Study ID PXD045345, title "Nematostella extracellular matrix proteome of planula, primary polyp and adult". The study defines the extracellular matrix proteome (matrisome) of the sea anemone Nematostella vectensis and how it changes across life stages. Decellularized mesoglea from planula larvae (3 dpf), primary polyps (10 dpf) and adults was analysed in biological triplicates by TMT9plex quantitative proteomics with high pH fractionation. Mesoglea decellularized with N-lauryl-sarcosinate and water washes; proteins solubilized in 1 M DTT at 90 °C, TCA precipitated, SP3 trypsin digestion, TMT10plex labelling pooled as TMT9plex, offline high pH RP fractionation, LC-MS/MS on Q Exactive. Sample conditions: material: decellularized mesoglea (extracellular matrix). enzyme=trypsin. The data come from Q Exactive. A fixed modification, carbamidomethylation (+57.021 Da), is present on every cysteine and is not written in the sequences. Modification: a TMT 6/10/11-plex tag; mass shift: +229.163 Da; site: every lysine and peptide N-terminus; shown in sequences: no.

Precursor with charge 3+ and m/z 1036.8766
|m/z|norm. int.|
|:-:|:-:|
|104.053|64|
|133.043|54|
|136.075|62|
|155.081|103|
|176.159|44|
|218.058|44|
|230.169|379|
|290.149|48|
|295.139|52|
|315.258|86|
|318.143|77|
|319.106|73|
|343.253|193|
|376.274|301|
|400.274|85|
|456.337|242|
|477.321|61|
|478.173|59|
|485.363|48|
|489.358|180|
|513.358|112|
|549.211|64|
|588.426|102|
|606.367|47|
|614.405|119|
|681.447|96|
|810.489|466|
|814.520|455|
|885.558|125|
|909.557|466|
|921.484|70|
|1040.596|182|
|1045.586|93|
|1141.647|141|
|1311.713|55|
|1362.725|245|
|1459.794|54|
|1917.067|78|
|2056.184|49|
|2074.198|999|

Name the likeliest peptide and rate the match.
1. ILPQEVMTSTVCGTPGYCAPEVLK - confident

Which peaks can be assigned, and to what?
y1 = 376.27, y2 = 489.36, y3 = 588.43, y5 = 814.52, y6 = 885.56, y7 = 1045.59, y10 = 1362.73, b1 = 343.25, b2 = 456.34, b4 = 681.45, b5 = 810.49, b6 = 909.56, b7 = 1040.60, b8 = 1141.65, b10-18 = 1311.71, a1 = 315.26, PG internal = 155.08, CG internal = 218.06, PGY internal = 318.14, CGT internal = 319.11, PGYC internal = 478.17, PGYCA internal = 549.21, immonium M = 104.05, immonium C(cam) = 133.04, immonium Y = 136.08, whole tag = 230.17